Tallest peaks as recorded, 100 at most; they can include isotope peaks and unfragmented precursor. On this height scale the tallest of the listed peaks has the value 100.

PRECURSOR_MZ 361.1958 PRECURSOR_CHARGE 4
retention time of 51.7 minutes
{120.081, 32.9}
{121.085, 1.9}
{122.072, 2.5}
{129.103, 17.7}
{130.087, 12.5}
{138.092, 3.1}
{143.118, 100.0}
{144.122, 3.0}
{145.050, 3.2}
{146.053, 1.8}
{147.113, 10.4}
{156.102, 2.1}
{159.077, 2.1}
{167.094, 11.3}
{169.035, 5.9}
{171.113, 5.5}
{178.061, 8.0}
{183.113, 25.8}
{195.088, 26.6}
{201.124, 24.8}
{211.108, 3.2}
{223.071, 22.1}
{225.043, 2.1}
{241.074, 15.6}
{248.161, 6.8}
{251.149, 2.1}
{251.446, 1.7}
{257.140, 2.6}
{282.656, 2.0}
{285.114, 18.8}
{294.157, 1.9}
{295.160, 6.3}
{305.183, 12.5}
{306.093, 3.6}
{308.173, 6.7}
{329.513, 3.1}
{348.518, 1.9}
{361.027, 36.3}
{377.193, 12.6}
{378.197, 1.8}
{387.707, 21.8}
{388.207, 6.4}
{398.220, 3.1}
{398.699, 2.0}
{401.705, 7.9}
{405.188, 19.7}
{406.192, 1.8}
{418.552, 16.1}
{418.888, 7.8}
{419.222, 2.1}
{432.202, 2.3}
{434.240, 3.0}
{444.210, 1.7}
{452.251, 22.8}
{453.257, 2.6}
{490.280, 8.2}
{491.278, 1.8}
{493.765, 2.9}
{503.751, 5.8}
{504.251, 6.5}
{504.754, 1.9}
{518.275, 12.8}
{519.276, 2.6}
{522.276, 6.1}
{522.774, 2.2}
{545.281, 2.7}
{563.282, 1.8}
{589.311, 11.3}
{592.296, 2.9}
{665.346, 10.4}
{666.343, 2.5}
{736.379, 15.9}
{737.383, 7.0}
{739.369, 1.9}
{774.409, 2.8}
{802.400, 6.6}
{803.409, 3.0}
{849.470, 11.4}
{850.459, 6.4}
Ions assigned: y1 (147.11) | y2 (248.16) | y3 (305.18) | y4 (452.25) | y5 (589.31) | y5(2+) (295.16) | y6 (736.38) | y7 (849.47) | y8(2+) (493.77) | y8(3+) (329.51) | y9(2+) (522.28) | y9(3+) (348.52) | b2 (171.11) | y1-H2O (129.10) | y1-NH3 (130.09) | y4-H2O (434.24) | a2 (143.12) | internal GT (159.08) | internal GH-CO (167.09) | internal GH (195.09) | internal HI (251.15) | internal VGH (294.16) | internal GHI (308.17) | internal HIF (398.22) | internal FHF (432.20) | F immonium (120.08) | F immonium M+1 (121.09) | a2 M+1 (144.12) | y4 M+1 (453.26) | y9(2+) M+1 (522.77) | y6 M+1 (737.38)
Proposed peptides: {"GIEVGHIFHFGTK": "confident, 99%"}
Mods: none; Chemical formula: C68H100N18O17; Mass error: +1.9 ppm; Protein: Proline--tRNA ligase (proS, Q57DT1)

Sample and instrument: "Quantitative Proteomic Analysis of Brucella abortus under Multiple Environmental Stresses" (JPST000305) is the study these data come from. Organism(s): Brucella abortus. Experimental condition: strain: 104-M; material: cells. Proteins were proteolysed with trypsin. Spectra were acquired on Q Exactive.